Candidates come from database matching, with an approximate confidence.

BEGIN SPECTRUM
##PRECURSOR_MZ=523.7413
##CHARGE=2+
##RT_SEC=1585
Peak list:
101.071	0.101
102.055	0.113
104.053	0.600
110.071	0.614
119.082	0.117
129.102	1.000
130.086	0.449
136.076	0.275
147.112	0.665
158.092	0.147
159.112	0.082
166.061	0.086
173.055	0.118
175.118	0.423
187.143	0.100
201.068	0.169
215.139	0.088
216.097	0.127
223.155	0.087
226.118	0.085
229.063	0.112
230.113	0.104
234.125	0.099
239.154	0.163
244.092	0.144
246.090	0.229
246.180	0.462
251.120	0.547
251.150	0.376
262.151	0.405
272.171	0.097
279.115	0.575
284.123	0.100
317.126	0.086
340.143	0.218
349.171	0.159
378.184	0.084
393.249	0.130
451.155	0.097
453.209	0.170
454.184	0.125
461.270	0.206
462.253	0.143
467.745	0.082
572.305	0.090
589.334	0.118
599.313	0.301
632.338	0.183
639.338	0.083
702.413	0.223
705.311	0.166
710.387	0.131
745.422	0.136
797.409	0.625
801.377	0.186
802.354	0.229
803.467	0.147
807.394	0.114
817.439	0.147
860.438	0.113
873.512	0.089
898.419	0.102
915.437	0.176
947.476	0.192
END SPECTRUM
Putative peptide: MNAMHLSDK
Assignment confidence: confident
Close rivals: none close
Modifications: none
Cleavages seen: 7 of 8
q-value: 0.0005
Protein match: Nebulin-related-anchoring protein (Nrap, Q80XB4)
Residues: 1502-1510
Species: Mus musculus
Neutral mass: 1045.468 Da
Residues whose order the peaks leave open: S7-D8
Peak annotations: y1 = 147.11, y3 = 349.17, y4 = 462.25, y5 = 599.31, y8 = 915.44, b2 = 246.09, b3 = 317.13, y1-H2O = 129.10, y1-NH3 = 130.09, b2-NH3 = 229.06, AMH internal = 340.14, HLSD internal = 453.21, NAMH internal = 454.18, imm. M = 104.05, imm. H = 110.07

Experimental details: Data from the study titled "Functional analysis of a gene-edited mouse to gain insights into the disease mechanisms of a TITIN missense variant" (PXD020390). Species sampled: Mus musculus. The sample: material: heart. The protein sample was treated with trypsin for digestion. The experiment used Q Exactive as its mass spectrometer.